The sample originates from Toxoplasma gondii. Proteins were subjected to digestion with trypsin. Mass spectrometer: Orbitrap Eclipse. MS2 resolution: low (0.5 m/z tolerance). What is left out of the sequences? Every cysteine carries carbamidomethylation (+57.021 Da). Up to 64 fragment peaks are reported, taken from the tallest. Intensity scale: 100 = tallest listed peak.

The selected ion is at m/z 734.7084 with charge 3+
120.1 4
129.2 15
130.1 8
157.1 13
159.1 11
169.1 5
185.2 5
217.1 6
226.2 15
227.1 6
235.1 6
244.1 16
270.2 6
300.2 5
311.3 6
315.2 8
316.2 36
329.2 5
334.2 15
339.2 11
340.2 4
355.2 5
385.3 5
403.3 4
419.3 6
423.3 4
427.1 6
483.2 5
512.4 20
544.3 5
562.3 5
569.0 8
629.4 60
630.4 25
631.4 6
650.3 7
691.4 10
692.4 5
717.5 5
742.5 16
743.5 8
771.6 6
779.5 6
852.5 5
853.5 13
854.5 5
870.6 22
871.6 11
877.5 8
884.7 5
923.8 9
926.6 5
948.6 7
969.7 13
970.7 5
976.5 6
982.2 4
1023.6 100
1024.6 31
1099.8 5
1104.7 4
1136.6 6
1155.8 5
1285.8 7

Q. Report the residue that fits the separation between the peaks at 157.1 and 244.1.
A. Here the gap is 87.0, a match for serine (S) with its residue mass of 87.0.

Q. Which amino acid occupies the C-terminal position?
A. K, lysine.

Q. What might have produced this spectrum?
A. {"GVSLPATYEEWVQLPEQQK": "secure"}

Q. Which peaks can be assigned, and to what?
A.
* 129.2 = a2 or y1-H2O
* 157.1 = b2
* 159.1 = imm W
* 226.2 = b3-H2O
* 244.1 = b3
* 315.2 = y5++
* 339.2 = b4-H2O
* 385.3 = y3-H2O
* 403.3 = y3
* 629.4 = y5
* 630.4 = y5 13C
* 742.5 = y6
* 743.5 = y6 13C
* 852.5 = y7-H2O
* 853.5 = y7-NH3
* 854.5 = y7-NH3 13C
* 870.6 = y7
* 871.6 = y7 13C
* 923.8 = y15++
* 969.7 = y8
* 970.7 = y8 13C
* 1023.6 = y17++
* 1155.8 = y9

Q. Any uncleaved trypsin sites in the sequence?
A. No.